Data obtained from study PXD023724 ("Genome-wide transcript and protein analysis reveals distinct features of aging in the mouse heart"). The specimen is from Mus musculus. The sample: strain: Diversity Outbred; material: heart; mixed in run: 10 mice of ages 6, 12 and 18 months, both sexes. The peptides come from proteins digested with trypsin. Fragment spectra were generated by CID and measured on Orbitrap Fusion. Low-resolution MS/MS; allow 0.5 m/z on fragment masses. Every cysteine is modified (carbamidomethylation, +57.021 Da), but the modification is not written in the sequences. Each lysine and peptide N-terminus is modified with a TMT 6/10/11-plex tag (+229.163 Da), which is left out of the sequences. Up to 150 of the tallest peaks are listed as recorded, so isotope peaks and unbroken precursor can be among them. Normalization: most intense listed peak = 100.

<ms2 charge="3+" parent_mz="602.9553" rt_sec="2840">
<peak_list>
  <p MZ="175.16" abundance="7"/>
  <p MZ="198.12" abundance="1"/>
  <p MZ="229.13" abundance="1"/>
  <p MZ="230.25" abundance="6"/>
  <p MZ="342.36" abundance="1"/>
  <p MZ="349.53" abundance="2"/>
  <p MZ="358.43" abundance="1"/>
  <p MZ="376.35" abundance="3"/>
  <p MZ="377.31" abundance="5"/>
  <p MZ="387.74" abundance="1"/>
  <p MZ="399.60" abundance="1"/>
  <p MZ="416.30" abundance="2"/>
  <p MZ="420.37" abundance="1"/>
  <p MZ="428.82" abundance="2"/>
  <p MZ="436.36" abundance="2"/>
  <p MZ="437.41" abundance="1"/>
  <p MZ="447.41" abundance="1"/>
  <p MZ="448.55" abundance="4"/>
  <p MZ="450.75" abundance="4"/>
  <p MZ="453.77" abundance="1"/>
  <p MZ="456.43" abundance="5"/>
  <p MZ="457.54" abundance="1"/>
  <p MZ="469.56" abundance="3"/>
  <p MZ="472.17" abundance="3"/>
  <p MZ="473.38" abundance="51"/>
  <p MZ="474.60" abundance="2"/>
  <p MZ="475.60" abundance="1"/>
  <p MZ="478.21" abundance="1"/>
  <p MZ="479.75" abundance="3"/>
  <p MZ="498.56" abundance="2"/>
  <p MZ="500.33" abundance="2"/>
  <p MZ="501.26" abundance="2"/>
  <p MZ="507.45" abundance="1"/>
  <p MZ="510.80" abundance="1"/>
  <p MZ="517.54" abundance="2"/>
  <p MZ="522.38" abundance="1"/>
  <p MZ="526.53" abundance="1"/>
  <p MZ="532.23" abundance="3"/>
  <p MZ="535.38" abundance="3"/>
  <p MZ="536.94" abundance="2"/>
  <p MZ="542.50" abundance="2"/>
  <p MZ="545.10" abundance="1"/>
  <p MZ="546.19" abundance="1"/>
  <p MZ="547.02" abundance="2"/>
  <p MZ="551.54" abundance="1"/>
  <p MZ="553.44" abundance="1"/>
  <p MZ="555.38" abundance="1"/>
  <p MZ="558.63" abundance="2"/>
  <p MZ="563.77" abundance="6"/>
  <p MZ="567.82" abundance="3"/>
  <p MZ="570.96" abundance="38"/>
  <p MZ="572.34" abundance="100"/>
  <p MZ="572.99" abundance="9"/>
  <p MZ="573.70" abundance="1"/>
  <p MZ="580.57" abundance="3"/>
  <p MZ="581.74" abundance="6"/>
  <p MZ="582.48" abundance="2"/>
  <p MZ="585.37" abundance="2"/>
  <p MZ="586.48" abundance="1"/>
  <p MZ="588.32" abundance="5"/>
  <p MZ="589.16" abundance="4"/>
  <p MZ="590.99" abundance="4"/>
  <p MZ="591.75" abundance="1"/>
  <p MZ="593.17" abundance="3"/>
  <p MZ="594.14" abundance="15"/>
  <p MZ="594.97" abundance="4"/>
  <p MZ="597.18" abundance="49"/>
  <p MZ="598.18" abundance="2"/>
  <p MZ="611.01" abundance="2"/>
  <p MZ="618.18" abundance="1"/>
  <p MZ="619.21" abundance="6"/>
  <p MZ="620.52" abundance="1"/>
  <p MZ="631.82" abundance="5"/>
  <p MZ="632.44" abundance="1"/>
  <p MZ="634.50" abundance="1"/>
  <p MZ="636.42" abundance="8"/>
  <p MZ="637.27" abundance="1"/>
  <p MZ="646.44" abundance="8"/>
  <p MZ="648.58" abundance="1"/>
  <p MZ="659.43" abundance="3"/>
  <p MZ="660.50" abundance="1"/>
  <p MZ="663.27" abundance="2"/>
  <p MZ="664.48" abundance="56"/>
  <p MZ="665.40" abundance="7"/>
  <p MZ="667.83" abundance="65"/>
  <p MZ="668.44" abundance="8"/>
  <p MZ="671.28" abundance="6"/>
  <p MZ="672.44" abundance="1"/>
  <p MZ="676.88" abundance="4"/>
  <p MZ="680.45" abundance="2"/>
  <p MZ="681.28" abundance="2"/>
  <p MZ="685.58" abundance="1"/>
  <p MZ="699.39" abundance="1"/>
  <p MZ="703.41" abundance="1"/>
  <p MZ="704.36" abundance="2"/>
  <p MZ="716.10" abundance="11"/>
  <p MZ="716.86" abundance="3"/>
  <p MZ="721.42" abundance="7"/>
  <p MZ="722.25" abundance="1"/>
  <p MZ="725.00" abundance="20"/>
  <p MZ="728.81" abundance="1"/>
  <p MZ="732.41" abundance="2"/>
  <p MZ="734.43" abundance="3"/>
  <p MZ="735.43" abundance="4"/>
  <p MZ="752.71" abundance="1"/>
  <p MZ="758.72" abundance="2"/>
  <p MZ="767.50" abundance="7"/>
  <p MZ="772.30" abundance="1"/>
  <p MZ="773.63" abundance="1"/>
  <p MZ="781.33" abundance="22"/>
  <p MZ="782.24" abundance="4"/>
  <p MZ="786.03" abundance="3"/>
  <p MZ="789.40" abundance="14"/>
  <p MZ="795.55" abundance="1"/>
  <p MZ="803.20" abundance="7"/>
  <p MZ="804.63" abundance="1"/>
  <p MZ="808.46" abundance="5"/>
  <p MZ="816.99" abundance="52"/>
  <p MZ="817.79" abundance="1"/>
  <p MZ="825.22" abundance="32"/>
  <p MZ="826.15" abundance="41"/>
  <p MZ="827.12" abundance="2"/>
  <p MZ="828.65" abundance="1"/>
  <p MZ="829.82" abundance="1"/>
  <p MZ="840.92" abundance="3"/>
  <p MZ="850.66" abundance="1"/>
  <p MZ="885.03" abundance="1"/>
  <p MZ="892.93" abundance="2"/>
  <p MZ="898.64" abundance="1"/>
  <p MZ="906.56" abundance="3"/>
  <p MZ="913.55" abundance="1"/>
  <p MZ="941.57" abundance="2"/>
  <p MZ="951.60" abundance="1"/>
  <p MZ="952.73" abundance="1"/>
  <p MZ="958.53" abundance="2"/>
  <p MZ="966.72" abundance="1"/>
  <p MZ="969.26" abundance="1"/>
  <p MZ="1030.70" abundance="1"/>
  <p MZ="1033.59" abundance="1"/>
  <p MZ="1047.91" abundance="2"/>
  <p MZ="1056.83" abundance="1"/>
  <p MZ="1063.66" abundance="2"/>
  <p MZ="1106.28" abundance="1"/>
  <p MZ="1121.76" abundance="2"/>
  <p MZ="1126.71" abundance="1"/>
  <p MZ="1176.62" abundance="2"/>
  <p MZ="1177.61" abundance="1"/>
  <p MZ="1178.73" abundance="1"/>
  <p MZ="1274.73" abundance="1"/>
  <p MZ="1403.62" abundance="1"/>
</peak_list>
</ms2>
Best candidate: FASEANGYQDNIAR with a sodium ion in place of a proton (+21.982 Da); the site is not settled (prob. 0.90)
Source protein: Desmin (Des, P31001)
Peak identities:
175.16  y1+
473.38  y4+
479.75  y8++
572.34  y10++
377.31  b1+
664.48  b4+
735.43  b5+
906.56  b7+
667.83  b10++
725.00  b11++
781.33  b12++
816.99  b13++
721.42  y6-NH3+
646.44  b4-H2O+
636.42  a4+
716.10  y13++ or b11-H2O++
597.18  parent-H2O+++
665.40  b4+ isotope
722.25  y6-NH3+ isotope